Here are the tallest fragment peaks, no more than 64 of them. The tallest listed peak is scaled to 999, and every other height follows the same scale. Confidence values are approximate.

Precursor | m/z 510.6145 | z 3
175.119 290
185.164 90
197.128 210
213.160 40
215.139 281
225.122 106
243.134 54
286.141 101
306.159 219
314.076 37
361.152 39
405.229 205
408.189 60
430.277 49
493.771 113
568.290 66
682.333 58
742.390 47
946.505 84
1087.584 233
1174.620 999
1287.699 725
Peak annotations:
175.119 y1
493.771 y8^2
1087.584 y9
1174.620 y10
1287.699 y11
243.134 b2
742.390 y6-NH3
225.122 b2-H2O
215.139 a2
Candidate peptides:
* ELLSTLNELEGRR (good)
Elemental formula: C64H112N20O23; Share of listed intensity explained: 69%; Cleavages seen: 5 of 12; From protein: THO complex subunit 5 (thoc-5, C2BR94); Observed mass: 1528.822 Da; Order not fixed by the main ion series: E1-L2, L6-R12

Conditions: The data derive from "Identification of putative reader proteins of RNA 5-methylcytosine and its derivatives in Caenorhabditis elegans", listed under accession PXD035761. Species of origin: Caenorhabditis elegans. The sample: material: whole worm lysate, RNA bait pulldown; time: gravid adult; medium: NGM plates with E. coli HB101. Proteolysis was carried out with trypsin. The instrument in this experiment was Q Exactive. Peaks come from MaxQuant's processed lists, in which most multiply charged fragments are given as 1+.